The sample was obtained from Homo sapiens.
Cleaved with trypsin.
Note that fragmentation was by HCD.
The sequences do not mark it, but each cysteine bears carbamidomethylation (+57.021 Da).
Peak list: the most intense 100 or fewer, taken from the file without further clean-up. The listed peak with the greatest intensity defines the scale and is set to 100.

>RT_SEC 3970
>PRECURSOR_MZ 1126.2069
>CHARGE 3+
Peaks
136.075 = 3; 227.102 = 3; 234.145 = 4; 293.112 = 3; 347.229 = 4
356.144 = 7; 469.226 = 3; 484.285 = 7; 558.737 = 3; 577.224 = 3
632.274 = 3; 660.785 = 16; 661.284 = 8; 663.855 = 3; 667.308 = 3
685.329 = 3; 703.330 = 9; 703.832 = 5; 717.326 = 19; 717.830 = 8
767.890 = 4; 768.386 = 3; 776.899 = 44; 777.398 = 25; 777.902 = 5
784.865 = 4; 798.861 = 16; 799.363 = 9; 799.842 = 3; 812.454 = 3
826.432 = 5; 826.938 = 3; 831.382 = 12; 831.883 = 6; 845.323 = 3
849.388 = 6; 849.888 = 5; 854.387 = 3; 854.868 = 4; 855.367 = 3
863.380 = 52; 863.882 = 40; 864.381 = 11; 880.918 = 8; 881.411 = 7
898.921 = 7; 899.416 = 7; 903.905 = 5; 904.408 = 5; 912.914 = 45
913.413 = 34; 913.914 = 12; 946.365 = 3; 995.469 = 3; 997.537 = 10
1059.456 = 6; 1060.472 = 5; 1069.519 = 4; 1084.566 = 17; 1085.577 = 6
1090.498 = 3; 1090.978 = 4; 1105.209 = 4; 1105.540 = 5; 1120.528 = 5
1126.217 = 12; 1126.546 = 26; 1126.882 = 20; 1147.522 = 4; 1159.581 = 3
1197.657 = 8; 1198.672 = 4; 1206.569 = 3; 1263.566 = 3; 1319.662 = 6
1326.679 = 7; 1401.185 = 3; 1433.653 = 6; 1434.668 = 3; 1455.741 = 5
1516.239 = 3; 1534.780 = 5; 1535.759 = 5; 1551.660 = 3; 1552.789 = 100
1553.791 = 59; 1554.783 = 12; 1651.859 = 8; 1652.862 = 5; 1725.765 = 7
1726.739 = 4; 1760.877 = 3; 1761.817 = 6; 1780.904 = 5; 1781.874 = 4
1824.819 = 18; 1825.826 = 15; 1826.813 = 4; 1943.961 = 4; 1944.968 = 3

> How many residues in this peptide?
Its length is 30 residues.

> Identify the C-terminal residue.
The residue is lysine (K).

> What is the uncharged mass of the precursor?
Applying (m/z − 1.00728) × 3 yields 3375.599 Da.

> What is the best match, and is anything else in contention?
1. KM[Oxidation]GEDMHTIGFGIYEVPEELSGQTNIHLSK [0.90]
2. KMGEDM[Oxidation]HTIGFGIYEVPEELSGQTNIHLSK [0.10]
The peaks do not settle the modification site.

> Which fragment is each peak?
234.145 is y2; 347.229 is y3; 484.285 is y4; 812.454 is y7; 997.537 is y9; 1084.566 is y10; 1197.657 is y11; 1326.679 is y12; 663.855 is y12^2+; 1455.741 is y13; 1552.789 is y14; 776.899 is y14^2+; 1651.859 is y15; 826.432 is y15^2+; 1780.904 is y16; 1943.961 is y17; 1159.581 is y21^2+; 577.224 is b5; 845.323 is b7; 946.365 is b8; 1059.456 is b9; 558.737 is b10^2+; 632.274 is b11^2+; 660.785 is b12^2+; 1433.653 is b13; 717.326 is b13^2+; 798.861 is b14^2+; 1725.765 is b15; 863.380 is b15^2+; 1824.819 is b16; 912.914 is b16^2+; 1090.498 is b19^2+; 1534.780 is y14-H2O; 1535.759 is y14-NH3; 767.890 is y14-H2O^2+; 854.387 is b15-H2O^2+; 854.868 is b15-NH3^2+; 903.905 is b16-H2O^2+; 1120.528 is parent-NH3^3+; 227.102 is internal PE; 293.112 is internal YE; 356.144 is internal PEE; 469.226 is internal PEEL; 136.075 is immonium Y; 661.284 is b12^2+ 13C; 717.830 is b13^2+ 13C; 768.386 is y14-H2O^2+ 13C; 777.398 is y14^2+ 13C; 777.902 is y14^2+ 13C2; 799.363 is b14^2+ 13C; 826.938 is y15^2+ 13C; 855.367 is b15-NH3^2+ 13C; 863.882 is b15^2+ 13C; 864.381 is b15^2+ 13C2; 904.408 is b16-H2O^2+ 13C; 913.413 is b16^2+ 13C; 913.914 is b16^2+ 13C2; 1085.577 is y10 13C; 1434.668 is b13 13C; 1553.791 is y14 13C; 1554.783 is y14 13C2; 1652.862 is y15 13C; 1825.826 is b16 13C; 1944.968 is y17 13C

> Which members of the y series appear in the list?
y2, y3, y4, y7, y9, y10, y11, y12, y13, y14, y15, y16, y17 and y21.

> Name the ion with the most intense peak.
m/z: 1552.789 | Ion: y14 | Description: the last 14 residues (PEELSGQTNIHLSK), charge 1+